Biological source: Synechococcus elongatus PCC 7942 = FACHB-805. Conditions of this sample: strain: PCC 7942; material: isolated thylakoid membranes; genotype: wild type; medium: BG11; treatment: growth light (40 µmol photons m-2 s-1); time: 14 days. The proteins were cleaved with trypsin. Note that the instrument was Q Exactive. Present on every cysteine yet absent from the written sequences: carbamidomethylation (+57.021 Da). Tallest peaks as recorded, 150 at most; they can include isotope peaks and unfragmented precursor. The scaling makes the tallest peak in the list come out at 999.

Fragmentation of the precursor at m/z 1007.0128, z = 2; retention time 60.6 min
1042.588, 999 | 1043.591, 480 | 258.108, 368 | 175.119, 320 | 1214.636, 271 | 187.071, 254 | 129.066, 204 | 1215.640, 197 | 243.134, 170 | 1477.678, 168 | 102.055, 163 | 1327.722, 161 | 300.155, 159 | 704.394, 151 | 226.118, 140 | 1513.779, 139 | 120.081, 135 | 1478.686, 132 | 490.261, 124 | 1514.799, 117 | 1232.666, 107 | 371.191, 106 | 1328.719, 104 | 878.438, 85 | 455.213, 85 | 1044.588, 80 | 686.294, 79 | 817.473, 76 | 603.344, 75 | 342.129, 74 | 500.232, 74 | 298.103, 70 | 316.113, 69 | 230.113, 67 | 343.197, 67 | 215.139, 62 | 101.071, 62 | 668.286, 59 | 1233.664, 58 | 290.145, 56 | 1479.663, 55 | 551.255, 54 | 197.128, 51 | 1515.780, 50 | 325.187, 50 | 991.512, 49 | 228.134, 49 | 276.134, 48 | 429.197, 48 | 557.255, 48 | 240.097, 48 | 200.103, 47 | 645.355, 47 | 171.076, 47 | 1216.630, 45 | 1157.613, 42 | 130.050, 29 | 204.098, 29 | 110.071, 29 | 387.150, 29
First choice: AGELEGEIGDPQITLSIDR (prob. 99%)
PTMs: none
Monoisotopic mass: 2012.0062 Da
Mass error: +2.4 ppm
Bond coverage: 15 of 18
From protein: ATP-binding region, ATPase-like (SEM0037, Q79N42)
Location: 52-70
Protein's organism: Synechococcus elongatus
Precursor neutral mass: 2012.011 Da
Stretches of unproven order: A1-G2, P11-Q12, S16-I17
Fragment annotation:
| m/z | ion |
|---|---|
| 101.07 | a2+ |
| 102.06 | immonium E |
| 129.07 | b2+ |
| 175.12 | y1+ |
| 187.07 | internal GE |
| 197.13 | internal IT-H2O |
| 215.14 | internal IT |
| 226.12 | internal PQ |
| 230.11 | a3+ |
| 240.10 | b3-H2O+ |
| 243.13 | internal EL |
| 258.11 | b3+ |
| 290.15 | y2+ |
| 298.10 | internal EGE-H2O |
| 300.16 | internal GEL |
| 316.11 | internal EGE |
| 343.20 | a4+ |
| 371.19 | b4+ |
| 429.20 | internal GELE |
| 490.26 | y4+ |
| 500.23 | b5+ |
| 557.26 | b6+ |
| 603.34 | y5+ |
| 668.29 | b7-H2O+ |
| 686.29 | b7+ |
| 704.39 | y6+ |
| 817.47 | y7+ |
| 1042.59 | y9+ |
| 1043.59 | y9+ iso1 |
| 1044.59 | y9+ iso2 |
| 1157.61 | y10+ |
| 1214.64 | y11+ |
| 1215.64 | y11+ iso1 |
| 1327.72 | y12+ |
| 1328.72 | y12+ iso1 |
| 1513.78 | y14+ |